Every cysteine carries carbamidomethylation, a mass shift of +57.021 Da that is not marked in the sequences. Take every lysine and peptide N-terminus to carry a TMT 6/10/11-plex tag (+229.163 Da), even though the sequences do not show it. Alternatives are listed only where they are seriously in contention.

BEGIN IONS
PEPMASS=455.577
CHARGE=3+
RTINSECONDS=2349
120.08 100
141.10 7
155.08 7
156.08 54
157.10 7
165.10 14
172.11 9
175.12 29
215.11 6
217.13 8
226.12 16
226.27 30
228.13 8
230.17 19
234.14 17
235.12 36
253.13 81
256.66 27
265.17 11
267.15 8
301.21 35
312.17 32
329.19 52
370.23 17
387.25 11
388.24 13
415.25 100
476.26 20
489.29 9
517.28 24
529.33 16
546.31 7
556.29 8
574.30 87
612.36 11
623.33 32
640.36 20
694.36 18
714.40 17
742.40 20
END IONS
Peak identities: y1 (175.12) | y3 (329.19) | y3²⁺ (165.10) | y4 (476.26) | y5 (623.33) | y5²⁺ (312.17) | y6 (694.36) | b1 (301.21) | b2 (388.24) | b3 (517.28) | b4 (574.30) | y2-NH3 (215.11) | b2-H2O (370.23) | b4-H2O (556.29) | a3 (489.29) | internal GP (155.08) | internal GPA (226.12) | imm(F) (120.08) | intact tag (230.17)
Top candidate: ASEGPAFFPGR
Certainty: very high
Modified residues: only the fixed ones
From protein: Phenylalanine--tRNA ligase beta subunit (FARSB, Q9NSD9)
Protein positions: 537-547
Precursor neutral mass: 1363.709 Da
Order not shown by the fragments: P9-G10

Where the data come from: Sample: Homo sapiens. Sample conditions: strain: SaOS-2; material: osteosarcoma cells; tmt mix: MST4 overexpression and empty vector control, three replicates each. The enzyme used for digestion was trypsin. Run on Orbitrap Fusion, fragmented with HCD.